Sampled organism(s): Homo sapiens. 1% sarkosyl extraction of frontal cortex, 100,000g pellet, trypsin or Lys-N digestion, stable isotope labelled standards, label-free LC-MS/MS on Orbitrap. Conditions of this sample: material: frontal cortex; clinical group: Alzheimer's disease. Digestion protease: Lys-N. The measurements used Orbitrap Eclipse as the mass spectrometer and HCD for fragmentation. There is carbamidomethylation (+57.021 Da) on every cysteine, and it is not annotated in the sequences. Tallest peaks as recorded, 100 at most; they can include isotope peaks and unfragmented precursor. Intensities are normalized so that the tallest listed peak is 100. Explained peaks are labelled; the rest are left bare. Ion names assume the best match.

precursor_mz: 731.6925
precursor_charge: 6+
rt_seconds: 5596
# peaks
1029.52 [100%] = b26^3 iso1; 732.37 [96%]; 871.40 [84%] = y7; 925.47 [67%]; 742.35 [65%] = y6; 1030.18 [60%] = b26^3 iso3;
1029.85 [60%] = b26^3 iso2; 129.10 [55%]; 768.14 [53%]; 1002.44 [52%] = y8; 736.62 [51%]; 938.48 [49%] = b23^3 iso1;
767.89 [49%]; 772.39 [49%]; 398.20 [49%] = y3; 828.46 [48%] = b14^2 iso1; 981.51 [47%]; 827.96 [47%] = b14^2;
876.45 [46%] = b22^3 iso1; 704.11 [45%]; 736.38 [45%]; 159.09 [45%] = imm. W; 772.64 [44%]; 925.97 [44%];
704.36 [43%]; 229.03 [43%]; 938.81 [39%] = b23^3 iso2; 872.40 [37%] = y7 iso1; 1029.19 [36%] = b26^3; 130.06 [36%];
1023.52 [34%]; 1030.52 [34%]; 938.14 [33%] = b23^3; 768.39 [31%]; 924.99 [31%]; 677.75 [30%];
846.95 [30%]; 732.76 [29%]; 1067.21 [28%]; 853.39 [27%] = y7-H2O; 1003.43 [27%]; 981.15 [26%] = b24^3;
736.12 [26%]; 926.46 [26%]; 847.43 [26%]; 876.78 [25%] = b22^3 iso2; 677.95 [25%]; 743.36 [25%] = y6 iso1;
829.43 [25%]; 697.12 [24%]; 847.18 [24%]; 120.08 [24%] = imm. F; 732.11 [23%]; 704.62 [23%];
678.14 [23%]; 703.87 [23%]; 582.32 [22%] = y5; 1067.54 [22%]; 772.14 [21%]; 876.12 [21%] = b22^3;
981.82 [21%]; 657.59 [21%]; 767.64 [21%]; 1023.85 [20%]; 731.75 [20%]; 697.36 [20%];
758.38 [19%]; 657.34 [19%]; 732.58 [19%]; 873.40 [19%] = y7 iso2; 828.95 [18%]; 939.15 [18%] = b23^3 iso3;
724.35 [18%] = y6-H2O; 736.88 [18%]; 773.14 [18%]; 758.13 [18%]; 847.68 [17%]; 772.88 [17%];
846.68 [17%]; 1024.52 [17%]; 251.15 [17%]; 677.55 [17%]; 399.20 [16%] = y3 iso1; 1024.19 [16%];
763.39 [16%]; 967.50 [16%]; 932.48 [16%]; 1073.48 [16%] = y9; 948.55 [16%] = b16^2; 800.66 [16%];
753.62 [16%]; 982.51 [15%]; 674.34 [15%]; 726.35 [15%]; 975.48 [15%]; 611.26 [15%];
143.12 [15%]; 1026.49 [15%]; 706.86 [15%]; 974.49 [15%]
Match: KLQNQRGGRIFLQDIKKPDCDDWESGLNAMECALHLE 90%
Calculated mass: 4384.1151 Da | Error: -0.9 ppm | Intensity explained: 37% | Protein: Ferritin heavy chain (FTH1, P02794) | Position in protein: 72-108 | Species: Homo sapiens